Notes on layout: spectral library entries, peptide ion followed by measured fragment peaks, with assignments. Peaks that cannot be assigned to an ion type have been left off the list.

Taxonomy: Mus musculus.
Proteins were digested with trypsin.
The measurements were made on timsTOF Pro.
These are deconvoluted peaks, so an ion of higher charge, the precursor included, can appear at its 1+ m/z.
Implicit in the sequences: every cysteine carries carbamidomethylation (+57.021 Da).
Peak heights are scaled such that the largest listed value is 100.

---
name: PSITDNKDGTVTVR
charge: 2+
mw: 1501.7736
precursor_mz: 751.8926
peaks:
  298.172: 1  # b3
  375.234: 1  # y3
  399.222: 1  # b4
  632.369: 6  # y6
  742.896: 2  # precursor-H2O²⁺
  747.397: 9  # y7
  875.495: 5  # y8
  989.534: 5  # y9
  1104.570: 3  # y10
  1188.592: 3  # y11-NH3
  1205.610: 9  # y11
  1318.688: 5  # y12
  1405.722: 8  # y13
  1502.774: 100  # precursor
Confidence: confident

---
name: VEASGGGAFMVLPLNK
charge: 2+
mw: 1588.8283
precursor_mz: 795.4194
peaks:
  229.120: 6  # b2
  261.151: 14  # y2
  471.290: 100  # y4
  540.245: 7  # b7-H2O
  584.378: 35  # y5
  961.553: 42  # y8
  1089.613: 8  # y10
  1119.538: 8  # b12
  1146.633: 14  # y11
  1290.686: 14  # y13
Confidence: confident

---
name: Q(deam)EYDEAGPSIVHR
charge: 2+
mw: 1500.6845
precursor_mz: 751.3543
peaks:
  241.081: 1  # b2-H2O
  259.091: 4  # b2
  279.096: 4  # internal YD
  312.177: 4  # y2
  316.112: 3  # internal DEA
  408.137: 5  # internal EYD
  411.245: 5  # y3
  422.152: 3  # b3
  479.177: 1  # internal YDEA
  519.172: 7  # b4-H2O
  524.323: 2  # y4
  537.184: 4  # b4
  648.217: 6  # b5-H2O
  666.226: 7  # b5
  708.413: 26  # y6
  719.253: 2  # b6-H2O
  737.260: 3  # b6
  748.411: 3  # y7-NH3
  765.436: 60  # y7
  794.287: 2  # b7
  818.461: 2  # y8-H2O
  836.473: 35  # y8
  965.516: 16  # y9
  1080.545: 15  # y10
  1243.611: 23  # y11
  1372.651: 4  # y12
  1501.692: 100  # precursor
Confidence: confident